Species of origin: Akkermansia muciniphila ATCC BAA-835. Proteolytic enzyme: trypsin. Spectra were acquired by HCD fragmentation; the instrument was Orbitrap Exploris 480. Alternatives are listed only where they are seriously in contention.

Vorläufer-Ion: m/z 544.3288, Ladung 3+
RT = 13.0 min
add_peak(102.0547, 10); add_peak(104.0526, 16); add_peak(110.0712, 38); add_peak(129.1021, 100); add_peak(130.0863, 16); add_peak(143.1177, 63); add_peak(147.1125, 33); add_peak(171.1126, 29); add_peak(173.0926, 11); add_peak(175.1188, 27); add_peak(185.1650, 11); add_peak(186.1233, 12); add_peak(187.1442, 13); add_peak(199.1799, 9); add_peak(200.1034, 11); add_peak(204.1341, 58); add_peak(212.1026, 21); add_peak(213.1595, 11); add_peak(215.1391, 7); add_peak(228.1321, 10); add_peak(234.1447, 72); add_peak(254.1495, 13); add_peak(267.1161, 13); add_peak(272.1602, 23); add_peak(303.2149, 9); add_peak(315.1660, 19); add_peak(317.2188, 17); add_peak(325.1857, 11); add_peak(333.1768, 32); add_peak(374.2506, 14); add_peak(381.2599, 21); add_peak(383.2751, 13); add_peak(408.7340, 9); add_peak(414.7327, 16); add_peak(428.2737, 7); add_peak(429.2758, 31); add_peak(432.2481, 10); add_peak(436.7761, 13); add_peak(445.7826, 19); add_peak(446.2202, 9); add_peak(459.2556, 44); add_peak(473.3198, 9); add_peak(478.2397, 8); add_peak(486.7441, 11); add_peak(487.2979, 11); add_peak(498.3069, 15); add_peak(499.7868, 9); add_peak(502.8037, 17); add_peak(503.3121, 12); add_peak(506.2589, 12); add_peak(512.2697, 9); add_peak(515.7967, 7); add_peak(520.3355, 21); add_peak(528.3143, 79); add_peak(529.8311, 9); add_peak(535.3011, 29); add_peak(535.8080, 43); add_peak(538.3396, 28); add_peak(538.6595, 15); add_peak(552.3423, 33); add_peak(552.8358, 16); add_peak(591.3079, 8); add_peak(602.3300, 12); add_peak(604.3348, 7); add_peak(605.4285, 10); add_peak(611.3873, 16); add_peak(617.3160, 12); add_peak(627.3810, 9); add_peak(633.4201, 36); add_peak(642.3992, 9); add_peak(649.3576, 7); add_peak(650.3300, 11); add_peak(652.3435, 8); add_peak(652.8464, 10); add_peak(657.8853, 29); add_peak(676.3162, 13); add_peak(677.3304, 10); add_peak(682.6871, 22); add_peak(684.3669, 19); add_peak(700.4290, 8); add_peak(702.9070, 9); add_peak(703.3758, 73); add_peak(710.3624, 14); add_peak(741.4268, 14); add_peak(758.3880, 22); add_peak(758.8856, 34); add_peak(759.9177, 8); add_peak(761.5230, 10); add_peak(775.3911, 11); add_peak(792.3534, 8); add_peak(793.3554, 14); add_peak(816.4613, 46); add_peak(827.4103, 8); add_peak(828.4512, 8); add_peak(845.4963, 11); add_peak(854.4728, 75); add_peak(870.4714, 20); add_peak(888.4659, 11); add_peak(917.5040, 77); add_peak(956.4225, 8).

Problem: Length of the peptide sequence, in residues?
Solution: 14 residues.

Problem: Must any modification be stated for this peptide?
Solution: No, none to report.

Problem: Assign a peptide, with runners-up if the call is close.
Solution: IIRHLKENVPNIGK
Estimated confidence: near certain
Runners-up: none

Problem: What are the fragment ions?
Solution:
imm. E: 102.0547
imm. H: 110.0712
y1-H2O+: 129.1021
y1-NH3+: 130.0863
y1+: 147.1125
y2-H2O+: 186.1233
a2+: 199.1799
y2+: 204.1341
y3+: 317.2188
int. PNI: 325.1857
b6++: 381.2599
b3+: 383.2751
b7-H2O++: 436.7761
b7++: 445.7826
y9++: 499.7868
b8++: 502.8037
b4-NH3+: 503.3121
b4+: 520.3355
y5+: 528.3143
precursor-NH3+++: 538.6595
b9++: 552.3423
a5+: 605.4285
y6+: 627.3810
b5+: 633.4201
b11++: 657.8853
y12++: 702.9070
y7+: 741.4268
y8+: 870.4714
Likely co-fragmented peptide: GLTITRPDSK (2+), giving b2+ 171.1126, y2+ 234.1447, b3+ 272.1602, y5+ 602.3300, y6+ 703.3758, y7+ 816.4613, b8+ 854.4728, y8+ 917.5040